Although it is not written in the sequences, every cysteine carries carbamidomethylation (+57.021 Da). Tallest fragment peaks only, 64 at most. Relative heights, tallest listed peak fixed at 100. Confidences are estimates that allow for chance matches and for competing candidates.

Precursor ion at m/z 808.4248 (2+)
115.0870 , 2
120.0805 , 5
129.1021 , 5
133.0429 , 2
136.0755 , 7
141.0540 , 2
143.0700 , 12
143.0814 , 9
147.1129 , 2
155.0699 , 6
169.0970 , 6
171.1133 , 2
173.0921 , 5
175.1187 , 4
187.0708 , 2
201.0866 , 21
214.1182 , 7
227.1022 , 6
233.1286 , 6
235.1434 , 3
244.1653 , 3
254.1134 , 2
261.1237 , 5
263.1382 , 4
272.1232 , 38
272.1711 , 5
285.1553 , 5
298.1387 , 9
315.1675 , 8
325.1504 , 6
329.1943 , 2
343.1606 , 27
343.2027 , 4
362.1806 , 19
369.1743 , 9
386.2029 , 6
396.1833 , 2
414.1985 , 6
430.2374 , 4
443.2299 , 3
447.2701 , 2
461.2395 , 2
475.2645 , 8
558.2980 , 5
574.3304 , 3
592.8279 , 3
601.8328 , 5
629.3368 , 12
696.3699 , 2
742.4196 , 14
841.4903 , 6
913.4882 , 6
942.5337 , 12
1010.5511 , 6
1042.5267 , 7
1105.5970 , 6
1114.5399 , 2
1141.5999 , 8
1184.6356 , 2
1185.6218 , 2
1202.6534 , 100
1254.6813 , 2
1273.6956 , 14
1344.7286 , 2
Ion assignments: 175.1187 = y(1) +R; 272.1711 = y(2) +P; 430.2374 = y(4) +SA; 558.2980 = y(5) +Q; 629.3368 = y(6) +A; 742.4196 = y(7) +L; 841.4903 = y(8) +V; 942.5337 = y(9) +T; 1105.5970 = y(10) +Y; 1202.6534 = y(11) +P; 601.8328 = y(11)++; 1273.6956 = y(12) +A; 1344.7286 = y(13) +A; 201.0866 = b(2) +AE; 272.1232 = b(3) +A; 343.1606 = b(4) +A; 414.1985 = b(5) +A; 1184.6356 = y(11)-H2O; 1185.6218 = y(11)-NH3; 592.8279 = y(11)-H2O++; 254.1134 = b(3)-H2O; 325.1504 = b(4)-H2O; 396.1833 = b(5)-H2O; 173.0921 = a(2); 315.1675 = a(4); 386.2029 = a(5); 115.0870 = int(AA-CO); 143.0814 = int(AA); 169.0970 = int(AP); 214.1182 = int(AAA); 233.1286 = int(PY-CO); 261.1237 = int(PY); 461.2395 = int(PYTV); 136.0755 = imm. Y
Top hit: AEAAAPYTVLAQSAPR - very strong, 99%
Monoisotopic mass: 1614.8366 Da | Mass error: -0.9 ppm | Order not fixed by the main ion series: A1-E2, S13-A14

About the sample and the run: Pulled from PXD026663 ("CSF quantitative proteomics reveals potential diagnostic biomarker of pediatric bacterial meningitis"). The specimen is from Homo sapiens. Conditions of this sample: material: cerebrospinal fluid. The protease here was trypsin. Instrument for these spectra: Q Exactive. These are deconvoluted peaks, so an ion of higher charge, the precursor included, can appear at its 1+ m/z.